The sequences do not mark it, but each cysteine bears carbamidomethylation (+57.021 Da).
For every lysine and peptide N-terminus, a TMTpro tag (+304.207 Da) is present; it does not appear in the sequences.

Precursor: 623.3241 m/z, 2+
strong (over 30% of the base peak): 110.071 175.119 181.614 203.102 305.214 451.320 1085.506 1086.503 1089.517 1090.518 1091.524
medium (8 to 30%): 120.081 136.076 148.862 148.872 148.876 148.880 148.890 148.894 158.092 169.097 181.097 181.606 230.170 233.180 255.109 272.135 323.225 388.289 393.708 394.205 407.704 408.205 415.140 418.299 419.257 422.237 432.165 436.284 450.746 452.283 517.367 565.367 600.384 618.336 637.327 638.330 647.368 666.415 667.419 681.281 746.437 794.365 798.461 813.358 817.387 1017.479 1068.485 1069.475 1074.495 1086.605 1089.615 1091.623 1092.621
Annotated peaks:
175.12,y(1) +R
681.28,y(5)
794.37,y(6) +L
452.28,b(1) +F
565.37,b(2) +L
666.42,b(3) +T
158.09,y(1)-NH3
272.14,y(2)-NH3
432.17,y(3)-NH3
120.08,imm(F)
305.21,intact tag
Matches:
* FLTMCNR [fairly confident]
Modified residues: only the fixed ones | Monoisotopic mass: 1244.6330 Da | Share of listed intensity explained: 15% | Bonds covered: 4 of 6 | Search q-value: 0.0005 | Observed mass: 1244.634 Da | Order taken from the database: M4-N6

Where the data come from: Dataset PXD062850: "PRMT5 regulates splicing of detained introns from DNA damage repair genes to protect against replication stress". Derived from Homo sapiens. For digestion, trypsin was used. Peptides were fragmented with HCD and the spectra were recorded on Orbitrap Eclipse.